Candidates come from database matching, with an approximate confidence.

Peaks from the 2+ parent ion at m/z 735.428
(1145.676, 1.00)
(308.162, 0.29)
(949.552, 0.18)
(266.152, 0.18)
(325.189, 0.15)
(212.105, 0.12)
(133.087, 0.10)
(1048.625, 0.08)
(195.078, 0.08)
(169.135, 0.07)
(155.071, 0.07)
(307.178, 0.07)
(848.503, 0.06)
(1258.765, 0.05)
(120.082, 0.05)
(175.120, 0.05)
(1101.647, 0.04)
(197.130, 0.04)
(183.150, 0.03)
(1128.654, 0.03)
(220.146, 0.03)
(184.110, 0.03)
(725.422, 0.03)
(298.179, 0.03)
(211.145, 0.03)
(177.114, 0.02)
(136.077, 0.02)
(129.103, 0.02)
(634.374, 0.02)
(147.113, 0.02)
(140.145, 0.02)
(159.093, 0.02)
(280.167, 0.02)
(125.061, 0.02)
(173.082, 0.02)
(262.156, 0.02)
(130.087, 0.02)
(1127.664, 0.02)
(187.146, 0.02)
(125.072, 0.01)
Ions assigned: y1 (175.120), y5 (634.374), y7 (848.503), y8 (949.552), y9 (1048.625), y10 (1145.676), y11 (1258.765), b2 (212.105), b3 (325.189), y10-H2O (1127.664), y10-NH3 (1128.654), b2-NH3 (195.078), b3-H2O (307.178), b3-NH3 (308.162), a2 (184.110), int(PV-CO) (169.135), int(PL-CO) (183.150), int(PV) (197.130), int(PL) (211.145), int(PVT-H2O) (280.167), int(PVT) (298.179), immonium F (120.082)
Possible identities: {"NPLPVTLTNVVFR": 0.99}
Calculated mass: 1468.8402 Da; Share of listed intensity explained: 79%; Backbone bonds with an ion: 7 of 12; Protein match: Protein-glutamine gamma-glutamyltransferase K (TGM1, P22735); Species: Homo sapiens; Neutral mass: 1468.841 Da; Order taken from the database: N1-P2, L7-T8, N9-F12

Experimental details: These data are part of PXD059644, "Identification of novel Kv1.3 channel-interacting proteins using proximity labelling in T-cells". The sample material stems from Homo sapiens. Conditions of this sample: strain: Jurkat clone E6-1; material: cells; medium: RPMI-1640 with 10% FBS. The protein sample was treated with trypsin for digestion. Acquisition was done on Q Exactive. Fragment peaks have been charge-reduced to 1+ wherever their charge could be determined.